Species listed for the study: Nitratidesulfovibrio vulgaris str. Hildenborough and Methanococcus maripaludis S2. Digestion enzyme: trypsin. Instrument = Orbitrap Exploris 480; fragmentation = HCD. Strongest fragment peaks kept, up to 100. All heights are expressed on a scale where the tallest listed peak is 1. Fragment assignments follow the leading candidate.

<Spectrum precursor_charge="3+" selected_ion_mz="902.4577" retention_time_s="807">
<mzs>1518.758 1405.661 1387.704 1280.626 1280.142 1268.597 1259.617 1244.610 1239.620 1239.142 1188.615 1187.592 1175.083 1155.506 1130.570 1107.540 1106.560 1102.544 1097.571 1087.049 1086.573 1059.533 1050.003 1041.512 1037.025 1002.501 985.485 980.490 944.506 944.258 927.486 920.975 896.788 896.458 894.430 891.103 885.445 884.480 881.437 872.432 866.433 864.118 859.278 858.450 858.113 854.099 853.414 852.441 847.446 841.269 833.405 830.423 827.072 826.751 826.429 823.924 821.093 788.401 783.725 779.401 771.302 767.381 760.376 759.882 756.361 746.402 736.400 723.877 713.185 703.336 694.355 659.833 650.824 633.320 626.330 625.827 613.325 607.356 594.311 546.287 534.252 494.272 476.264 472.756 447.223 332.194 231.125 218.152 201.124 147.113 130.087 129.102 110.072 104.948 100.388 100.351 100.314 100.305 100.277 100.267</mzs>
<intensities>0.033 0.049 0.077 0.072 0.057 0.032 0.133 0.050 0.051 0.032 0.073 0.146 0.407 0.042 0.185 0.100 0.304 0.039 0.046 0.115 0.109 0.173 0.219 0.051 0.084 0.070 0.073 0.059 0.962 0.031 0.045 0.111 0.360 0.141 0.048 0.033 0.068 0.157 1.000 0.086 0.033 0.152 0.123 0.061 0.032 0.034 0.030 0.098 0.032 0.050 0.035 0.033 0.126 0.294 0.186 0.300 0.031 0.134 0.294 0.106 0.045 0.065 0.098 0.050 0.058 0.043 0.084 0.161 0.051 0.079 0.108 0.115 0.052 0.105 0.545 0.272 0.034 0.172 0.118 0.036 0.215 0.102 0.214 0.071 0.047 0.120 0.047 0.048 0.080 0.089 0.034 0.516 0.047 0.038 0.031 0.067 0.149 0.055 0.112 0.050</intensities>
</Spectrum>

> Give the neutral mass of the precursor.
Using (m/z − 1.00728) × 3, the mass is 2704.351 Da.

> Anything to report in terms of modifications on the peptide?
No.

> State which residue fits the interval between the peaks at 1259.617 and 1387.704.
Observed difference: 128.087. Matching residue: lysine (K). Residue mass: 128.095.

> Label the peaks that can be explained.
y1 +K 147.113 | y2 +A 218.152 | y3 +N 332.194 | y4 +D 447.223 | y5 +S 534.252 | y6 +V 633.320 | y7 +L 746.402 | y8 +T 847.446 | y9 +P 944.506 | y9^2 472.756 | y11 +AD 1130.570 | y12 +E 1259.617 | y13 +K 1387.704 | y13^2 694.355 | y14 +M 1518.758 | y14^2 759.882 | y16^2 +GK 852.441 | y17^2 +H 920.975 | y18^2 +E 985.485 | y19^2 +E 1050.003 | y20^2 +I 1106.560 | y21^2 +H 1175.083 | y21^3 783.725 | y22^2 +K 1239.142 | y23^3 +I 864.118 | b4 494.272 | b5 +I 607.356 | b6 +E 736.400 | b8 +EH 1002.501 | b9 +G 1059.533 | b10^2 +K 594.311 | b11^2 +M 659.833 | b12^2 +K 723.877 | b13^2 +E 788.401 | b14^2 +A 823.924 | b15^2 +D 881.437 | b17^2 +PT 980.490 | b18^2 +L 1037.025 | b19^2 +V 1086.573 | b21^2 +SD 1187.592 | b22^2 +N 1244.610 | b23^2 +A 1280.142 | y1-H2O 129.102 | y1-NH3 130.087 | y8-NH3 830.423 | y9-NH3 927.486 | b4-H2O 476.264 | b9-H2O 1041.512 | b11-H2O^2 650.824 | b13-H2O^2 779.401 | b15-H2O^2 872.432 | a2 201.124 | parent-H2O^3 896.458 | parent-NH3^3 896.788 | immonium H 110.072

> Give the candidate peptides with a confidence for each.
DIKHIEEHGKMKEADPTLVSDNAK
How sure: 99%